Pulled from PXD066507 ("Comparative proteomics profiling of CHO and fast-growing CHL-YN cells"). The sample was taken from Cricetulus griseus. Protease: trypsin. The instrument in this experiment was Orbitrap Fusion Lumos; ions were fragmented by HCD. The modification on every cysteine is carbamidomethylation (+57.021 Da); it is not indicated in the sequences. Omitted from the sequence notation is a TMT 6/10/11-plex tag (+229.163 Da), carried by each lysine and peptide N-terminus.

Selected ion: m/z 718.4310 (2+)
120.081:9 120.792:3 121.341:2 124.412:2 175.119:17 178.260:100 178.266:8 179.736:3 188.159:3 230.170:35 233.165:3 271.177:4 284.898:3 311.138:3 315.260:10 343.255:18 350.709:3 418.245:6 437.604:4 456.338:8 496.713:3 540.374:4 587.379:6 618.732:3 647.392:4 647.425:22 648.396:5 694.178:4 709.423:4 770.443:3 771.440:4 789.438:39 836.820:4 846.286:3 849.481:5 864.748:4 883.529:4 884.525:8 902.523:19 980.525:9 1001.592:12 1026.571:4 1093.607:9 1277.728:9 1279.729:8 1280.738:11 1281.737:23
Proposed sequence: LLMSDIVFIR (confident, 99%)
Explained intensity: 48% | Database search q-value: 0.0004 | Protein: BMS1, ribosome biogenesis factor (Bms1, G3HKS8) | Location: 1086-1095 | Order taken from the database: S4-D5, F8-I9
Interpreted peaks: 175.119 y1; 647.425 y5; 849.481 y7; 980.525 y8; 1093.607 y9; 343.255 b1; 456.338 b2; 587.379 b3; 789.438 b5; 902.523 b6; 1001.592 b7; 271.177 y2-17; 418.245 y3-17; 315.260 a1; 709.423 precursor-18^2+; 120.081 imm. F; 230.170 tag ion